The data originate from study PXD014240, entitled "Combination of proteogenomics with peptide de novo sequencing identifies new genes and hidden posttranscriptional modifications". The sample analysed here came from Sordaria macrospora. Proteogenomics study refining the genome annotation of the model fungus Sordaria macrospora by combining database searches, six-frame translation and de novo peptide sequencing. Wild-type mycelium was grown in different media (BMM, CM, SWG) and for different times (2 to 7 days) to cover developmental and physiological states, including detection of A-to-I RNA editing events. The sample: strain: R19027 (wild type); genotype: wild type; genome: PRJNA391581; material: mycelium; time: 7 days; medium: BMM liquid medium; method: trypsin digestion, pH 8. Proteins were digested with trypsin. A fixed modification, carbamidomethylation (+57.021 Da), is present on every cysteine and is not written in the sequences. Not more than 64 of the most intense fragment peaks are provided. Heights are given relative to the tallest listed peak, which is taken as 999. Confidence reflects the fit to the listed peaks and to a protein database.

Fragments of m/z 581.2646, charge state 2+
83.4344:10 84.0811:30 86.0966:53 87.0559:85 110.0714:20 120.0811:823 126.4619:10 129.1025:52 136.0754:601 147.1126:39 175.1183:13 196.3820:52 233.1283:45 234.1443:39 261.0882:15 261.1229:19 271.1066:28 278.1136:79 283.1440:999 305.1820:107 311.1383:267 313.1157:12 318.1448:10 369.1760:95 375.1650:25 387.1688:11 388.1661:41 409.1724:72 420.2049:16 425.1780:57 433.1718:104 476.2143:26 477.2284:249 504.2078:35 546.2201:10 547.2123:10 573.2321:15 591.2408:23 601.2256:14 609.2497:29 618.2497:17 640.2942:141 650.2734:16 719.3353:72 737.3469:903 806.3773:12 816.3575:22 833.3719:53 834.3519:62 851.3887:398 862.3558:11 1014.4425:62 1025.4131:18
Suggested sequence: FYNPYGDASK - 0.99
Modified residues: none; Precursor mass error: +0.7 ppm; Explained intensity: 91%; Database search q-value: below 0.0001; From protein: Aspartate aminotransferase (SMACR_01203, A0A8S8ZXZ0); Organism: Sordaria macrospora; Neutral mass: 1160.515 Da
Peak identities: 84.0811: immonium K-NH3 | 87.0559: immonium N | 120.0811: immonium F | 129.1025: y1-H2O | 136.0754: immonium Y | 147.1126: y1 | 233.1283: internal-PY-CO | 234.1443: y2 | 261.1229: internal-PY | 278.1136: internal-YN | 283.1440: a2 | 305.1820: y3 | 311.1383: b2 | 318.1448: internal-PYG | 369.1760: y7 2+ | 375.1650: internal-YNP | 420.2049: y4 | 425.1780: b3 | 433.1718: internal-PYGD | 477.2284: y5 | 504.2078: internal-PYGDA | 591.2408: internal-PYGDAS | 640.2942: y6 | 719.3353: y7-H2O | 737.3469: y7 | 833.3719: y8-H2O | 834.3519: y8-NH3 | 851.3887: y8 | 1014.4425: y9